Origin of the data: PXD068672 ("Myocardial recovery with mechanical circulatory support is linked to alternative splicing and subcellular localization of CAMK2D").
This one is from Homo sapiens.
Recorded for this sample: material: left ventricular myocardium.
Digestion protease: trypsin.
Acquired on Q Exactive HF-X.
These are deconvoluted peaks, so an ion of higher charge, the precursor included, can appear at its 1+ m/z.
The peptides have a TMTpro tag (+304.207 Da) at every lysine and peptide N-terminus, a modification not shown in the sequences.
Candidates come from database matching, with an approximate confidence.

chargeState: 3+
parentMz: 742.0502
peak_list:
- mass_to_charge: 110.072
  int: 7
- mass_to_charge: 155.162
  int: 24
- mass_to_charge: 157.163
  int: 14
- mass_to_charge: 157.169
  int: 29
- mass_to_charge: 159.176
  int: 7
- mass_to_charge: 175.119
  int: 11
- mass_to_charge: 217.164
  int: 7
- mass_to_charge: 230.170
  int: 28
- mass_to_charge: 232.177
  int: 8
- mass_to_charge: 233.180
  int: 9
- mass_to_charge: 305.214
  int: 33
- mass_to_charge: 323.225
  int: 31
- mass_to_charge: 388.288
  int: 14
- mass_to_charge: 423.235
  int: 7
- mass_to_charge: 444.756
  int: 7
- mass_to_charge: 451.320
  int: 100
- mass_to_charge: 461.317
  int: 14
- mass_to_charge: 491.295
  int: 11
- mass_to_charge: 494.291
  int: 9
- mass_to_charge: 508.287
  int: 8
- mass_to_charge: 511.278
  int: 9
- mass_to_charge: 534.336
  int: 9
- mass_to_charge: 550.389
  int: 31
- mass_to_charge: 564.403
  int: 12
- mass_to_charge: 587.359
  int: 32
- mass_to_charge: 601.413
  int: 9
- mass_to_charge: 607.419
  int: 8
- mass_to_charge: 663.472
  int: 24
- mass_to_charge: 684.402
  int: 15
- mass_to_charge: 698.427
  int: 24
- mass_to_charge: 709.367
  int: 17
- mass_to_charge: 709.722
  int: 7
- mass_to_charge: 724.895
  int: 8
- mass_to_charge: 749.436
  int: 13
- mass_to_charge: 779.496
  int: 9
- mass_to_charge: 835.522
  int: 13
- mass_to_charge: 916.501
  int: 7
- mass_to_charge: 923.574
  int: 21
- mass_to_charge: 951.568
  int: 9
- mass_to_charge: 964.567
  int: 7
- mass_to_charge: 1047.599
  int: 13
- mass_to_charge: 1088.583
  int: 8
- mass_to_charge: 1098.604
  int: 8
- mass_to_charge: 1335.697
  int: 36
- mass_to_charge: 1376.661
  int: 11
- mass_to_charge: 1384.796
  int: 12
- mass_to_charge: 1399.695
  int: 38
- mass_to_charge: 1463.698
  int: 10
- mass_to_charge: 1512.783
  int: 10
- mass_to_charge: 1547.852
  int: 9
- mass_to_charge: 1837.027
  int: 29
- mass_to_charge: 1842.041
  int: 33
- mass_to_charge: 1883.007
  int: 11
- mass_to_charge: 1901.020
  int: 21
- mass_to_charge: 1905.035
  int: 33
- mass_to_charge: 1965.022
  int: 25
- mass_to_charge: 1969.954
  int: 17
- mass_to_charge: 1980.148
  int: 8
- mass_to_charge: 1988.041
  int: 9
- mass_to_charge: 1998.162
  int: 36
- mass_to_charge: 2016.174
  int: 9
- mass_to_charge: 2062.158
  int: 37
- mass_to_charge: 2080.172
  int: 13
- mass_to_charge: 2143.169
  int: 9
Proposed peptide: RPAS[Phospho]M[Oxidation]AVM[Oxidation]EGDLVK
Posterior probability: 99%
Theoretical neutral mass: 2223.1290 Da
Intensity explained: 27%
Backbone bonds with an ion: 6 of 13
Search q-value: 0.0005
Taxon: Homo sapiens
Order not fixed by the main ion series: P2-M8, G10-D11
Annotated peaks: whole tag 305.214, b5-H3PO4^2 423.235, y1 451.320, b1 461.317, b7-H3PO4^2 508.287, y2 550.389, a3 601.413, y3 663.472, b4-H3PO4 698.427, y5 835.522, b6-H3PO4 916.501, y6 964.567, y7-CH4SO 1047.599, b11-H3PO4 1463.698